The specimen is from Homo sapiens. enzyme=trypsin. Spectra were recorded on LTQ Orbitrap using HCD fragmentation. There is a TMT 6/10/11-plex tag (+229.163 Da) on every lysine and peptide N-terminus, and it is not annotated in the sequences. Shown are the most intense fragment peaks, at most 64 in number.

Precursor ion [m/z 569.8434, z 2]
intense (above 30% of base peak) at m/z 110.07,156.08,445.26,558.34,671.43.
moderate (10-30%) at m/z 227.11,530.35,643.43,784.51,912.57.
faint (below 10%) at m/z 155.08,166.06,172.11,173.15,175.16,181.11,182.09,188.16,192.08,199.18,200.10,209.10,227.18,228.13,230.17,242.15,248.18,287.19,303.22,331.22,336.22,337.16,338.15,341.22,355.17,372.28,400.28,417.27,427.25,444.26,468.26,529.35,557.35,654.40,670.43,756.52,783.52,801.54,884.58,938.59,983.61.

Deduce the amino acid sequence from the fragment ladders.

The 2+ precursor at m/z 569.8434 corresponds to a neutral mass of 1137.672 Da.

Take water plus a proton (19.018) as the start and read the y series from the C-terminus:
y1 156.08: +137.06 = H
y2 227.11: +71.03 = A
y3 355.17: +128.06 = Q
y4 468.26: +113.09 = L/I
Going from the last y ion to the whole peptide (MH+): 670.42 = a gap, left open

With a proton (1.007) as the starting point, the b ladder from the N-terminus reads:
b1 331.22: +330.21 = T with the terminal +229.16
b2 445.26: +114.04 = N
b3 558.34: +113.08 = L/I
b4 671.43: +113.09 = L/I
b5 784.51: +113.08 = L/I
b6 912.57: +128.06 = Q
b7 983.61: +71.04 = A
Remaining mass between the last b ion and MH+ - H2O: 137.06 = H

So the match is TNLLLQAH, and its mass works out to 1137.671 Da. The steps do not tell L from I, so the letters chosen there are not shown by the ladders.

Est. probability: 99%
Fragment assignments:
110.07 H immonium
156.08 y1
172.11 internal-QA-CO
199.18 internal-LL-CO
200.10 internal-QA
209.10 y2-H2O
227.11 y2
227.18 internal-LL
228.13 internal-NL
230.17 whole tag
242.15 internal-LQ
303.22 a1
331.22 b1
337.16 y3-H2O
338.15 y3-NH3
341.22 internal-NLL
355.17 y3
417.27 a2
427.25 b2-H2O
445.26 b2
468.26 y4
530.35 a3
558.34 b3
643.43 a4
654.40 b4-NH3
671.43 b4
756.52 a5
784.51 b5
884.58 a6
912.57 b6
983.61 b7